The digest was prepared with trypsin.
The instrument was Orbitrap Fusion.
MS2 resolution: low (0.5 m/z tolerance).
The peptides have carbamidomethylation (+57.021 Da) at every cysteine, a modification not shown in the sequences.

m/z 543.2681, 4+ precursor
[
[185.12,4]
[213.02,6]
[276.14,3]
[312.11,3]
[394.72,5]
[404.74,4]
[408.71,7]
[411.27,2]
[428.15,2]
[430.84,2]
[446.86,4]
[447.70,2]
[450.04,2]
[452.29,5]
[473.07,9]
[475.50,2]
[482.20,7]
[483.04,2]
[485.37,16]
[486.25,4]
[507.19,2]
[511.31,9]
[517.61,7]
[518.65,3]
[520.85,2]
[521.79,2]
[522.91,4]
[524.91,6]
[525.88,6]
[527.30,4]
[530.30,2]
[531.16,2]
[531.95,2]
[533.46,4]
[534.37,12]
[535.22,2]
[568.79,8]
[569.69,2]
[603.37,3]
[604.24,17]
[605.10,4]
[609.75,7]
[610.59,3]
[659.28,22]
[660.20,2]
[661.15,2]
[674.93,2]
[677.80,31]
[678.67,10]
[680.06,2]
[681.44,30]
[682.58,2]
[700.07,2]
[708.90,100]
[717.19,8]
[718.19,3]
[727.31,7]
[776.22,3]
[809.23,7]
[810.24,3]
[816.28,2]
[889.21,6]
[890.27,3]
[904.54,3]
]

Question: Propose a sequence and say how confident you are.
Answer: GAPHPASVVM(ox)ADAWNKPYSR
Confidence: 99%
Alternatives: none found

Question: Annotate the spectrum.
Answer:
473.07 b10-H2O++
482.20 b10++
485.37 y12+++
511.31 y8++
604.24 y10++
677.80 y11++
681.44 y18+++
717.19 b8
718.19 b8 isotope
727.31 y12++
904.54 y16++

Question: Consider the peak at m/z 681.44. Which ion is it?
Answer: mz=681.44; ion=y18+++; description=the last 18 residues (PHPASVVMADAWNKPYSR), charge 3+

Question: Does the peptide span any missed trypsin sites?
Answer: None.